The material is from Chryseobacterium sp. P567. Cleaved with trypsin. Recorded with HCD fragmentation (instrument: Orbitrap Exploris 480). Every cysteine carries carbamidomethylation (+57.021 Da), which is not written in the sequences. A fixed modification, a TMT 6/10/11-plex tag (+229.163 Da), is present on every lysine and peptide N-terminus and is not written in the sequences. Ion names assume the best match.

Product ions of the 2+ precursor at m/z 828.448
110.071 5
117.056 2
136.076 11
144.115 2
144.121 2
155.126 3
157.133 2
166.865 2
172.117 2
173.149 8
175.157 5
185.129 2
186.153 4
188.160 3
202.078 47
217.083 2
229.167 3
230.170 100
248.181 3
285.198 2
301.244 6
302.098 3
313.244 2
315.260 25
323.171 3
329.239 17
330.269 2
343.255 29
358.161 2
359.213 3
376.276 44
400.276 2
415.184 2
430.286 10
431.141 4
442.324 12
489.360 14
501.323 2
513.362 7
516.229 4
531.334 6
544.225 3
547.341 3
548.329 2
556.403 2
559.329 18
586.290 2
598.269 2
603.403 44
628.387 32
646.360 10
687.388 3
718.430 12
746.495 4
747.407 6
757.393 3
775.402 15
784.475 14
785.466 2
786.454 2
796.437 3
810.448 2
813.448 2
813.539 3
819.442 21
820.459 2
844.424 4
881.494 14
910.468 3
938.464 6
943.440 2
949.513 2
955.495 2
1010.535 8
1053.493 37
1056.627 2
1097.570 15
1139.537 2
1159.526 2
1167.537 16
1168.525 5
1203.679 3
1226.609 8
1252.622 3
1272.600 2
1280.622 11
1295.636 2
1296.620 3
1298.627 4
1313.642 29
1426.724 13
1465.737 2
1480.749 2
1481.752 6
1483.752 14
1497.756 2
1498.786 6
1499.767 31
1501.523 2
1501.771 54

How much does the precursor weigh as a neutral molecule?
With 1.00728 as the proton mass, (m/z − 1.00728) × 2 = 1654.881 Da.

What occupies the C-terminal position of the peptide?
K = lysine.

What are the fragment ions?
376.276: y1 +K
489.360: y2 +L
603.403: y3 +N
718.430: y4 +D
881.494: y5 +Y
1010.535: y6 +E
1097.570: y7 +S
1226.609: y8 +E
1313.642: y9 +S
343.255: b1 +I
430.286: b2 +S
559.329: b3 +E
646.360: b4 +S
775.402: b5 +E
938.464: b6 +Y
1053.493: b7 +D
1167.537: b8 +N
1280.622: b9 +L
1295.636: y9-H2O
1296.620: y9-NH3
757.393: b5-H2O
315.260: a1
531.334: a3
747.407: a5
910.468: a6
1139.537: a8
1252.622: a9
819.442: prec-H2O 2+
217.083: int(SE)
136.076: imm. Y
230.170: tag ion

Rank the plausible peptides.
ISESEYDNLK - almost certain

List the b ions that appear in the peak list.
b1, b2, b3, b4, b5, b6, b7, b8 and b9.